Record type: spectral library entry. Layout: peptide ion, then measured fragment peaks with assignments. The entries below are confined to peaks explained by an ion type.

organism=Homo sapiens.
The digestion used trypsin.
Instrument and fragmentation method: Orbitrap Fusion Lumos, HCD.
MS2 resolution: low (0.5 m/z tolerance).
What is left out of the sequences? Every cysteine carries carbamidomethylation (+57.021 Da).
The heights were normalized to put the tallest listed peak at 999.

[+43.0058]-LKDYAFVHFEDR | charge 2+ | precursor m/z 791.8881
129.14:999 a1,
175.13:502 y1,
290.23:298 y2,
400.36:440 b3,
563.39:213 b4,
566.40:388 y4,
703.43:938 y5,
713.97:460 y11++,
802.47:579 y6,
803.42:371 y6 isotope,
949.51:834 y7,
1020.52:940 y8,
1183.54:617 y9,
1298.60:747 y10
Chance of being right: 0.85